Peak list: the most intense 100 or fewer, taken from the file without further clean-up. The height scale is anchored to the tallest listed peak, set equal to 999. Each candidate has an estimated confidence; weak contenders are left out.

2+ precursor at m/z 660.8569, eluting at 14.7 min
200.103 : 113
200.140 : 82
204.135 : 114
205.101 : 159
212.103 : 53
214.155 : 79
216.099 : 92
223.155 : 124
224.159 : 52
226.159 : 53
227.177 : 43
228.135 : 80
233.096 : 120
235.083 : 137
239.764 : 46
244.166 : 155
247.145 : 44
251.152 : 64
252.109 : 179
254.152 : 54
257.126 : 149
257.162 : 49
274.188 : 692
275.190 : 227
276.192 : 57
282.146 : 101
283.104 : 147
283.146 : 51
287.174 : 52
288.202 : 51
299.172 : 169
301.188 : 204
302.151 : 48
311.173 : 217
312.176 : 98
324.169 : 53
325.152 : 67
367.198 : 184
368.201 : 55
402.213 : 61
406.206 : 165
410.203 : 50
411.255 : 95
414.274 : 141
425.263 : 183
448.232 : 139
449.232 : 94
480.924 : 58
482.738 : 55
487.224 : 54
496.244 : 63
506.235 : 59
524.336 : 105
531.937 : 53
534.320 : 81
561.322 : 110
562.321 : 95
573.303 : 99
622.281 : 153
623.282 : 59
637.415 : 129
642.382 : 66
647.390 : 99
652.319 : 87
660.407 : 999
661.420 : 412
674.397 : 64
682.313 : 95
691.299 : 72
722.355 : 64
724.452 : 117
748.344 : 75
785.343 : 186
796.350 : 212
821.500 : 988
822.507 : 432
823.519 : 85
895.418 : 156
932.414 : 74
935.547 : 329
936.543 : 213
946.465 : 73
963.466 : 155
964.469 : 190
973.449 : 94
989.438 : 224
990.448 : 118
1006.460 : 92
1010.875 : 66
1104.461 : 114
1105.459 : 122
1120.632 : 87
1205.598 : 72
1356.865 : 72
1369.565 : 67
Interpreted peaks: y2 at 288.202, y3 at 425.263, y4 at 524.336, y5 at 637.415, y6 at 724.452, y7 at 821.500, y7^2+ at 411.255, y8 at 935.547, y10 at 1120.632, internal AGQ at 257.126, internal PSLVHL at 647.390, y7 iso1 at 822.507, y8 iso1 at 936.543
Possible sequences: {"EAGQNPSLVHLR": 0.99}
Elemental formula: C56H93N19O18
Calculated mass: 1319.6946 Da
Mass error: +3.5 ppm
Matched intensity: 23%
Protein's organism: Galleria mellonella
Measured neutral mass: 1319.699 Da
Cleavage: one end was not made by the enzyme

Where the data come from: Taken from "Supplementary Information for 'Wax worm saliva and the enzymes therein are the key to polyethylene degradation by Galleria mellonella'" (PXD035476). The sample analysed here came from Galleria mellonella. Sample details: material: saliva; time: larva; medium: beeswax. Digestion of the proteins employed trypsin. The data come from Q Exactive HF.